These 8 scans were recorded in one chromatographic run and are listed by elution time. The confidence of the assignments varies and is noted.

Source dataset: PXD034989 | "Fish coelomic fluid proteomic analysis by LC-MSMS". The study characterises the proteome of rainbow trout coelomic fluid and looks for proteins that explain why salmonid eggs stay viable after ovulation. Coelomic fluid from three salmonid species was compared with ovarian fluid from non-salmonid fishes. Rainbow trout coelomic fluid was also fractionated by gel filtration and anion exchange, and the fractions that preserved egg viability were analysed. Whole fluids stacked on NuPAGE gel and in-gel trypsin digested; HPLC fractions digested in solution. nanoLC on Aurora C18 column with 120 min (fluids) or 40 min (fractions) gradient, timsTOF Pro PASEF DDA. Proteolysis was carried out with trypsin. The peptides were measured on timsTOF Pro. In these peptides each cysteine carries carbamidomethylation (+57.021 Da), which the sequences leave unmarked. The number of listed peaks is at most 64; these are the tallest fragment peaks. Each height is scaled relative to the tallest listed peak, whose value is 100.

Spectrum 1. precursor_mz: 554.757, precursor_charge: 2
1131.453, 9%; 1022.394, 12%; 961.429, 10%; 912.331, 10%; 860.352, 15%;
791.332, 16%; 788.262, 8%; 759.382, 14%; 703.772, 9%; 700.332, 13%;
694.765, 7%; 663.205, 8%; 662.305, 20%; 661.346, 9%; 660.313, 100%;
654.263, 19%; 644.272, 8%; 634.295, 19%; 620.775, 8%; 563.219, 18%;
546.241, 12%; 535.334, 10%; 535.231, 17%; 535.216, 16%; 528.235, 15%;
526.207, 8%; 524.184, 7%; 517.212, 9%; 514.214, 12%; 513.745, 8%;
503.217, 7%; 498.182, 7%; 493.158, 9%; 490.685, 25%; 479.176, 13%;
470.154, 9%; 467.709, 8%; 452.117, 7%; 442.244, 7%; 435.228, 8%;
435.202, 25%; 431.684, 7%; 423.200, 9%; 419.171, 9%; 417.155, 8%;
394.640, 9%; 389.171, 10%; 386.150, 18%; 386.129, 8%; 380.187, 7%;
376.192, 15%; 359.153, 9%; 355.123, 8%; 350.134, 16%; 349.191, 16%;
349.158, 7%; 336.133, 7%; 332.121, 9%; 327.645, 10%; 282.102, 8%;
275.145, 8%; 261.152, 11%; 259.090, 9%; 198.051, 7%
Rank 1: FSDVPQCQK 98%
Molecular formula: C47H73N13O16S
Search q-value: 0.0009
Stretches of unproven order: S2-D3, P5-Q6, C7-K9
Annotation:
332.12 → b3-H2O
350.13 → b3
386.15 → int PQC
417.16 → int QCQ
435.20 → y3
546.24 → precursor-NH3²⁺
660.31 → y5
759.38 → y6
961.43 → y8

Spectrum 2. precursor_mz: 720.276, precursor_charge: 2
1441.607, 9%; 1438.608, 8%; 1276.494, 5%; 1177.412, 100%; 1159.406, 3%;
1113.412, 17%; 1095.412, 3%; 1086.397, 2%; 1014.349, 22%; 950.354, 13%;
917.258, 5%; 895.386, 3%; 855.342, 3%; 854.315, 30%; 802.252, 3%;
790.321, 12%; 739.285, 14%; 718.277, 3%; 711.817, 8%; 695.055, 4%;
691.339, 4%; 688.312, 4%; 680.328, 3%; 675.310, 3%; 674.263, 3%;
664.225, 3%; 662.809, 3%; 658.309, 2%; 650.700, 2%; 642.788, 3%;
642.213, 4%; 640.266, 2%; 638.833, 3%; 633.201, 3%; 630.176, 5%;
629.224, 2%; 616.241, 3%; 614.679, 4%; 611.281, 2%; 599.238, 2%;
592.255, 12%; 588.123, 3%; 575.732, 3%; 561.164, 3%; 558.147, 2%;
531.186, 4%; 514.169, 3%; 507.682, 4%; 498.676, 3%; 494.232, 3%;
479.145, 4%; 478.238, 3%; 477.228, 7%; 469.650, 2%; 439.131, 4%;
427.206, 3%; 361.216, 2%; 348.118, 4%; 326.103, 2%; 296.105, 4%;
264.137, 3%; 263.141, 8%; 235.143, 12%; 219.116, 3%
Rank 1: YVYCDM[Oxidation]DTDGGK 99%
Molecular formula: C59H86N14O24S2
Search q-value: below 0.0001
Stretches of unproven order: T8-K12
Annotation:
235.14 → a2
263.14 → b2
477.23 → y5
479.15 → int DM[Oxidation]DT
498.68 → y9-H2O²⁺
507.68 → y9²⁺
592.26 → y6
739.29 → y7
790.32 → y8-CH4SO
854.32 → y8
950.35 → y9-CH4SO
1014.35 → y9
1113.41 → y10-CH4SO
1159.41 → y10-H2O
1177.41 → y10
1276.49 → y11

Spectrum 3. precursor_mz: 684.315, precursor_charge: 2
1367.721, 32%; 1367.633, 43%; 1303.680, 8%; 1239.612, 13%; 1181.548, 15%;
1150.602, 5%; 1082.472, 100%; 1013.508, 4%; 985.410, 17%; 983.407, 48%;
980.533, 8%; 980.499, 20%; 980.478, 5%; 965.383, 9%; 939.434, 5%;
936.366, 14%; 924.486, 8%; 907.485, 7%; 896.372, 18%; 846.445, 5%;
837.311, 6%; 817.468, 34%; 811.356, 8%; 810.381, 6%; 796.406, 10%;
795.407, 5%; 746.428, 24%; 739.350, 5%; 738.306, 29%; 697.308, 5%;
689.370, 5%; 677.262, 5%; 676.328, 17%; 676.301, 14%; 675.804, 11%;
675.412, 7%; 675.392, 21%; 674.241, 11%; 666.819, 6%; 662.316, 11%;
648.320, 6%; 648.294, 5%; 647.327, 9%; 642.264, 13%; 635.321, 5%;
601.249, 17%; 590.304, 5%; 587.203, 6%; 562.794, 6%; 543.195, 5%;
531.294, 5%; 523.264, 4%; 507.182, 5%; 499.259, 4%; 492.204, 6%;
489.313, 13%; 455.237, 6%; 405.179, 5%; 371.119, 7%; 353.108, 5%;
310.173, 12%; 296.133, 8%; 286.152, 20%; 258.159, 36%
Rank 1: WVVSSAHCMYK 99%
Molecular formula: C61H90N16O16S2
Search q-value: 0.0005
Stretches of unproven order: C8-M9, Y10-K11
Annotation:
258.16 → a2
286.15 → b2
296.13 → int SAH
310.17 → y2
405.18 → y6²⁺
492.20 → y8²⁺
601.25 → y4
675.80 → precursor-NH3²⁺
676.30 → precursor-NH3²⁺ iso1
738.31 → y5
896.37 → y7
965.38 → y8-H2O
983.41 → y8
1082.47 → y9
1181.55 → y10

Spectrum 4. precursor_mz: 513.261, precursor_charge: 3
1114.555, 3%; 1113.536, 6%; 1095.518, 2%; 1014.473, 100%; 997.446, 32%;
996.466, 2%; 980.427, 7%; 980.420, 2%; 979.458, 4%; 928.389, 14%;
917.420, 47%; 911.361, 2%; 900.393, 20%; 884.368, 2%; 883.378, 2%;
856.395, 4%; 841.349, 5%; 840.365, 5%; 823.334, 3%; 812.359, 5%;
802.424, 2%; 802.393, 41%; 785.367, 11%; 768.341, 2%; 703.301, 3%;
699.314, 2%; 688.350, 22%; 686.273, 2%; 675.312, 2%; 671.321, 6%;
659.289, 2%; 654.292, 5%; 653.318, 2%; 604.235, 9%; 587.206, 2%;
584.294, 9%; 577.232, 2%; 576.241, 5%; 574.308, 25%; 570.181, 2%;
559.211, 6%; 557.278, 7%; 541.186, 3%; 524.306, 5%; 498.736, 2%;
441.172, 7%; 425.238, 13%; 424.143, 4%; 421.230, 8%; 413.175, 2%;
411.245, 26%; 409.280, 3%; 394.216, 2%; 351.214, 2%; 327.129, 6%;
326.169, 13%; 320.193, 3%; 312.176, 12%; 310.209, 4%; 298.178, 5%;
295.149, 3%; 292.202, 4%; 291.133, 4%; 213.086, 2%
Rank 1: DPIVVPDNNYVHR 99%
Molecular formula: C68H104N20O21
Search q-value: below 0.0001
Stretches of unproven order: D1-P2, H12-R13
Annotation:
213.09 → b2
295.15 → y2-NH3
298.18 → a3
310.21 → int PIV
312.18 → y2
326.17 → b3
327.13 → int PDN
394.22 → y3-NH3
409.28 → int PIVV
411.25 → y3
425.24 → b4
441.17 → int PDNN
498.74 → y8-H2O²⁺
524.31 → b5
557.28 → y9²⁺
574.31 → y4
604.24 → int PDNNY
671.32 → y5-NH3
688.35 → y5
703.30 → int PDNNYV
785.37 → y6-NH3
802.39 → y6
900.39 → y7-NH3
917.42 → y7
996.47 → y8-H2O
997.45 → y8-NH3
1014.47 → y8
1113.54 → y9

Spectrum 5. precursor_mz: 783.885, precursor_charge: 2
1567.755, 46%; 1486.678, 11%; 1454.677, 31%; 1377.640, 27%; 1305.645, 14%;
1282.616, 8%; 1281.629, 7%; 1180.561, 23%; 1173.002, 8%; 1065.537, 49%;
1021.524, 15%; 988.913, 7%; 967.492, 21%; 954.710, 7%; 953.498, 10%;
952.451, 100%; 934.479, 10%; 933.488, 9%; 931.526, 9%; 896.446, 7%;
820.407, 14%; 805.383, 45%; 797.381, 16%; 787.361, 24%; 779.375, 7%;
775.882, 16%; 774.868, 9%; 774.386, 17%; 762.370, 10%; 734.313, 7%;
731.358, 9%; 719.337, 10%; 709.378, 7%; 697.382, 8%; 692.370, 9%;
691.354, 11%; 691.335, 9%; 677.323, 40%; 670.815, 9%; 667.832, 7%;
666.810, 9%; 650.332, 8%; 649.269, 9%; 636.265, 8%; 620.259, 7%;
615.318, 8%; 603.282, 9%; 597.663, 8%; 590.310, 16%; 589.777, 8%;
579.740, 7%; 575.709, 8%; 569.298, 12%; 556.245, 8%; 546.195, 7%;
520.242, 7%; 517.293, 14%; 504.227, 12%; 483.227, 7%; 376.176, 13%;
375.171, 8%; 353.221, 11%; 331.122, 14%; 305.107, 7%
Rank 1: LDNGFSLETTLDNK 90%
Molecular formula: C67H107N17O26
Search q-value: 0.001
Stretches of unproven order: L1-S6, T10-L11, D12-K14
Annotation:
376.18 → y3
590.31 → y5
691.35 → y6
774.87 → precursor-H2O²⁺
820.41 → y7
933.49 → y8

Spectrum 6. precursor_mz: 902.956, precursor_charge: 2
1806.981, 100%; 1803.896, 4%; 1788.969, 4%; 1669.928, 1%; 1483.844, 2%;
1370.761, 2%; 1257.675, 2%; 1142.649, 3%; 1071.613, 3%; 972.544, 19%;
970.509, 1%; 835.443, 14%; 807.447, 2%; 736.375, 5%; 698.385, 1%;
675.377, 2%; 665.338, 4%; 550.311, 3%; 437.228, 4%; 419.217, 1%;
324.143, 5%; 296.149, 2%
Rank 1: VEFTNPFPFSLHDVR 60%; none of these 40%
Annotation:
437.23 → y7²⁺
970.51 → y8

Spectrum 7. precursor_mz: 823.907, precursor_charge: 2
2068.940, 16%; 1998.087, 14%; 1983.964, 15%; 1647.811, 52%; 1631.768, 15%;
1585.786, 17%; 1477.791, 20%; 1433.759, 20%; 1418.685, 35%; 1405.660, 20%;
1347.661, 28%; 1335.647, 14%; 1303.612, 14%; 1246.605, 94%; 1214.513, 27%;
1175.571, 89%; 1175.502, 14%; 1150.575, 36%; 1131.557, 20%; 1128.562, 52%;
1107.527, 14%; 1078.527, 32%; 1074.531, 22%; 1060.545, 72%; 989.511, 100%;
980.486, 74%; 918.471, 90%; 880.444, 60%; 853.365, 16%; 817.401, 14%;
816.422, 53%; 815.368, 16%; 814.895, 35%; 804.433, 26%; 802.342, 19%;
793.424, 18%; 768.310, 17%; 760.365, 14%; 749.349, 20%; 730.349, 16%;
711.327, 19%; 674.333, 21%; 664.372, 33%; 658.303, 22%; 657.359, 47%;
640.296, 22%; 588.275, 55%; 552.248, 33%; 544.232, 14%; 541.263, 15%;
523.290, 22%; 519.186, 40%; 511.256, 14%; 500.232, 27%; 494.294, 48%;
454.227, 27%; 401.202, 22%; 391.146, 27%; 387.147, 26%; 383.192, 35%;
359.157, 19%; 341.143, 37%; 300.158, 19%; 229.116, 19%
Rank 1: LDATADAANFYSIFK 99%
Molecular formula: C76H111N17O24
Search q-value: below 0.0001
Stretches of unproven order: L1-D2, S12-K15
Annotation:
229.12 → b2
300.16 → b3
359.16 → int DATA
383.19 → b4-H2O
401.20 → b4
454.23 → b5-H2O
494.29 → y4
511.26 → int FYSI
640.30 → b7-H2O
657.36 → y5
658.30 → b7
674.33 → y12²⁺
711.33 → b8-H2O
804.43 → y6
814.90 → precursor-H2O²⁺
918.47 → y7
989.51 → y8
1060.55 → y9
1175.57 → y10
1246.61 → y11
1347.66 → y12
1418.69 → y13

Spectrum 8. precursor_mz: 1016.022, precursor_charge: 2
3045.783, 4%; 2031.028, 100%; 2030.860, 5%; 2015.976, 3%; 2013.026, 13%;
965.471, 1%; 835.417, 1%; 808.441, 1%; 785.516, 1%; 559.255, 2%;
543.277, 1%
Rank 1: EGVKEFYDYDVALIELK 60%; none of these 40%
Annotation:
543.28 → b5
785.52 → y7
2031.03 → precursor